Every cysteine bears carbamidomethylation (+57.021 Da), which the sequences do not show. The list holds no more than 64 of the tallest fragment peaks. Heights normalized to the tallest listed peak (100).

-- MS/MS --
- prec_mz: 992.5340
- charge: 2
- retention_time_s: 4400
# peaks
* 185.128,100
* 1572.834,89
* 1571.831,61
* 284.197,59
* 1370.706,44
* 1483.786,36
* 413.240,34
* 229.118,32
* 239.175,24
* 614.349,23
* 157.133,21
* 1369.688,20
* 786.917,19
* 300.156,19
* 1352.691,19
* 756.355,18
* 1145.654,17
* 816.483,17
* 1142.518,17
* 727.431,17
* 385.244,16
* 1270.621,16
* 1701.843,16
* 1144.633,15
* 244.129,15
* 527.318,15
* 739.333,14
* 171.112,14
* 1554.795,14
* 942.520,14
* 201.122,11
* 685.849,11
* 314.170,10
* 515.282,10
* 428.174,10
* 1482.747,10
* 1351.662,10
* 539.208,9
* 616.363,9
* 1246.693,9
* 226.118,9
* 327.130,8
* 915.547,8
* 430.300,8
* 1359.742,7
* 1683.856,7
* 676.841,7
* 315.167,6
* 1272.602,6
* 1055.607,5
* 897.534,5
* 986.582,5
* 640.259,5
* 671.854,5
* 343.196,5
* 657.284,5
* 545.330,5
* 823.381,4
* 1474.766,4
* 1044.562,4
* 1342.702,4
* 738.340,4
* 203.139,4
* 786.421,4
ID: IAVEPDNTGTAVSLADKVLA, very high, 99%
Modified residues: none
Formula: C86H146N22O31
Cleavages seen: 12 of 19
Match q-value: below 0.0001
Protein: Thioredoxin domain-containing protein (SMACR_05911, A0A8S9A200)
Position in protein: 167-186
Protein's organism: Sordaria macrospora
Order taken from the database: I1-A2, N7-T10, S13-L14, K17-V18, L19-A20
Peak assignments: 203.139 = y2, 430.300 = y4, 545.330 = y5, 616.363 = y6, 816.483 = y8, 915.547 = y9, 986.582 = y10, 1359.742 = y14, 1474.766 = y15, 1571.831 = y16, 786.421 = y16++, 185.128 = b2, 284.197 = b3, 413.240 = b4, 1554.795 = b16, 527.318 = y5-H2O, 897.534 = y9-H2O, 614.349 = y13-H2O++, 1342.702 = y14-NH3, 671.854 = y14-NH3++, 1683.856 = y17-NH3, 823.381 = b8-NH3, 1351.662 = b14-NH3, 157.133 = a2, 385.244 = a4, 171.112 = internal AV, 201.122 = internal SL, 229.118 = internal VE, 244.129 = internal DK, 300.156 = internal AVE, 315.167 = internal ADK, 327.130 = internal PDN, 343.196 = internal DKV, 428.174 = internal PDNT, 1572.834 = y16 M+1

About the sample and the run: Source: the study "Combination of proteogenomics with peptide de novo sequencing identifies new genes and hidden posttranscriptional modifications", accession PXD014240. Sampled organism(s): Sordaria macrospora. Sample conditions: strain: R19027 (wild type); genotype: wild type; genome: PRJNA391581; material: mycelium; time: 7 days; medium: BMM liquid medium; method: trypsin digestion, pH 8. Proteolysis was carried out with trypsin.